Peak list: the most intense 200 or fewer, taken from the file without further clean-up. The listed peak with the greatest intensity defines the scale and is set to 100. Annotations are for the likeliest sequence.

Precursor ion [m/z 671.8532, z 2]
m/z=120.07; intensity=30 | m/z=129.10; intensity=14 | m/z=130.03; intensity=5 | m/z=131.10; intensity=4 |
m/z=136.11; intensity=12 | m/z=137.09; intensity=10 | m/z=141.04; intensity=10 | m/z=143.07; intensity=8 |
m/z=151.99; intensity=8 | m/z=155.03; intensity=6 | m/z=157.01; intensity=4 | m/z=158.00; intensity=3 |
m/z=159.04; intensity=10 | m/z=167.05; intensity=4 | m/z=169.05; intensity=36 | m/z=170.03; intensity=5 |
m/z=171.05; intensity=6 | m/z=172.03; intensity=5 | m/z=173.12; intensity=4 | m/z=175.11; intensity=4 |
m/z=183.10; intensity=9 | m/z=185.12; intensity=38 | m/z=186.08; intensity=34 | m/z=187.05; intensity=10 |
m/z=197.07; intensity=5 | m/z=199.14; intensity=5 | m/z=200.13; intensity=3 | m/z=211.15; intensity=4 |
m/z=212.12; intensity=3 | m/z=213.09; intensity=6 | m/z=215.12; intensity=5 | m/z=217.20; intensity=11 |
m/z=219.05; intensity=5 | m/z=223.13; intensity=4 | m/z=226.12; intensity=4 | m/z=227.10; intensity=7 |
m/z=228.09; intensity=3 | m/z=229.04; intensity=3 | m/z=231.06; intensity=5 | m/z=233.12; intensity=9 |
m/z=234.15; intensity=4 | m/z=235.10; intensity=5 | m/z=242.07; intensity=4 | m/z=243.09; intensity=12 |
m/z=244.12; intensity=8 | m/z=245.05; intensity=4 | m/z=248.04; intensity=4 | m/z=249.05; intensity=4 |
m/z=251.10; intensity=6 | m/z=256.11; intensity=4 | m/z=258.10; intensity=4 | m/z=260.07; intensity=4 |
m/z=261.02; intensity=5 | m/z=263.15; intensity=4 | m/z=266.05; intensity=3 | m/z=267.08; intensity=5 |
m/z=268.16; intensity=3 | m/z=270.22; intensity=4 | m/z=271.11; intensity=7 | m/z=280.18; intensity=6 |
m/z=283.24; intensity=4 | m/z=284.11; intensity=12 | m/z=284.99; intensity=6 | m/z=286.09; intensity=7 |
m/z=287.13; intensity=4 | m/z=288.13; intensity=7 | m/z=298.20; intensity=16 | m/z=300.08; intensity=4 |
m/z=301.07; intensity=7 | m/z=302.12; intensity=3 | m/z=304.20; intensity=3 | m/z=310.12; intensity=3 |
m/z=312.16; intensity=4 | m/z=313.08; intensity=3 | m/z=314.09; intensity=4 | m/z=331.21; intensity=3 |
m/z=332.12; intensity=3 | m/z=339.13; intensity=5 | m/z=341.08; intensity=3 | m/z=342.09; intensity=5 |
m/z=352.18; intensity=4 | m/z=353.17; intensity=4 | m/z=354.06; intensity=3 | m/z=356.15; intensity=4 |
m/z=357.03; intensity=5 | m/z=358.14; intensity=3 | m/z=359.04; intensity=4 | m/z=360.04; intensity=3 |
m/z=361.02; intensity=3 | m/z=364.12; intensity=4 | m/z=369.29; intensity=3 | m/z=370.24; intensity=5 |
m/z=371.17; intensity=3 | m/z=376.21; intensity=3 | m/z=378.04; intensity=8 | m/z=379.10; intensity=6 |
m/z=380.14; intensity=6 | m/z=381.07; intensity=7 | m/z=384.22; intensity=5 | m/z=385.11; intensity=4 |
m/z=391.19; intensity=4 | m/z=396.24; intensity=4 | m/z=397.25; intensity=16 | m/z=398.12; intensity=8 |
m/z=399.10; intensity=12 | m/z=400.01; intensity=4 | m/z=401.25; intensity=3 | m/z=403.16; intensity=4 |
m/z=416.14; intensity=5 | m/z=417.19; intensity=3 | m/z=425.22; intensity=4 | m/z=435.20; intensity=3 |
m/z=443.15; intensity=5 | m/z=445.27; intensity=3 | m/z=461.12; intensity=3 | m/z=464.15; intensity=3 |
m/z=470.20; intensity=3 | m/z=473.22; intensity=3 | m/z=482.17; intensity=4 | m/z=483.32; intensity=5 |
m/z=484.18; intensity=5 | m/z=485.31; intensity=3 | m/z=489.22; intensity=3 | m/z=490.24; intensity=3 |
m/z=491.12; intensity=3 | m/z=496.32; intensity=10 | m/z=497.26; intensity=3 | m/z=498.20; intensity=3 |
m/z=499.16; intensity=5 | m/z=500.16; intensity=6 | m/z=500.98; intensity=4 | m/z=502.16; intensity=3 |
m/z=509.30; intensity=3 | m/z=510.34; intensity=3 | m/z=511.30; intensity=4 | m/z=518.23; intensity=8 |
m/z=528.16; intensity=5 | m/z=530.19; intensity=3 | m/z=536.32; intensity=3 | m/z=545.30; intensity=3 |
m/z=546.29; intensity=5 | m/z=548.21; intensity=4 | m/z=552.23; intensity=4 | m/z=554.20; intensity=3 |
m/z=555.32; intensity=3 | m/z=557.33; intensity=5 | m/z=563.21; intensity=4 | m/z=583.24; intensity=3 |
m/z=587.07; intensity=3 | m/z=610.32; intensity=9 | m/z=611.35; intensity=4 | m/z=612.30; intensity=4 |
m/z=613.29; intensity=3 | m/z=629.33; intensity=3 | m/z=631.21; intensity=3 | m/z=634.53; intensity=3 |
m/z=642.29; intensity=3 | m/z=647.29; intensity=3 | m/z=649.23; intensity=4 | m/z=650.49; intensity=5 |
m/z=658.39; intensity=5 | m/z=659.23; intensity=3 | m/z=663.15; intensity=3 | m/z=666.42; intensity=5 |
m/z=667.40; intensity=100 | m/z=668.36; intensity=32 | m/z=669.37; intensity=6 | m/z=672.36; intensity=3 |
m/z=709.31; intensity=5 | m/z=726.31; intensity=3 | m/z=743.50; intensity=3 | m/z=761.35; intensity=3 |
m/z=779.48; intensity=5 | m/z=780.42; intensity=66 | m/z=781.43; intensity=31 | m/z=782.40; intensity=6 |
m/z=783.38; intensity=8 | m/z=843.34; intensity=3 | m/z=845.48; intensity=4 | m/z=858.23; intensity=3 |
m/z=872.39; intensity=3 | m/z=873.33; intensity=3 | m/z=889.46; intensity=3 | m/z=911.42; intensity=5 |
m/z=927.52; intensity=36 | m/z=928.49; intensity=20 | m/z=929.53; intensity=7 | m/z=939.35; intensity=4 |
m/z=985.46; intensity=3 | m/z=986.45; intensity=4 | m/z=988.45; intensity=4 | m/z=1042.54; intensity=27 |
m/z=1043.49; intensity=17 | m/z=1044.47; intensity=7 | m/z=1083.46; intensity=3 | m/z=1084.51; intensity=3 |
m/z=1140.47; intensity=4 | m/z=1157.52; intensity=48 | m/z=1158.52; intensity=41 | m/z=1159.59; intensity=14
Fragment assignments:
185.12 y1 +R[Label:13C(6)15N(4)]
298.20 y2 +L
397.25 y3 +V
496.32 y4 +V
610.32 y5 +N
667.40 y6 +G
780.42 y7 +L
927.52 y8 +F
1042.54 y9 +D
1157.52 y10 +D
301.07 b3 +GQD
416.14 b4 +D
563.21 b5 +F
169.05 b2-NH3
284.11 b3-NH3
399.10 b4-NH3
120.07 F immonium
400.01 b4-NH3 isotope
497.26 y4 isotope
611.35 y5 isotope
668.36 y6 isotope
781.43 y7 isotope
928.49 y8 isotope
1043.49 y9 isotope
Suggested sequence: GQDDFLGNVVLR[Label:13C(6)15N(4)]
Assignment confidence: 99%
Could also be: nothing close
Mods: a heavy SILAC label on R12
Elemental formula: C52[13C]6H93N13[15N]4O19
Theoretical neutral mass: 1341.6916 Da
Precursor mass error: +0.2 ppm
Intensity explained: 40%
Backbone bonds with an ion: 10 of 11
Observed mass: 1341.692 Da

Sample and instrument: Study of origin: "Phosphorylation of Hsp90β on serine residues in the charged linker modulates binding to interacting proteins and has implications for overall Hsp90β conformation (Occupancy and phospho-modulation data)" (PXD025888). Origin (species): Homo sapiens. Data were collected on Orbitrap Fusion. Fragment masses are of low resolution, good to about 0.5 m/z.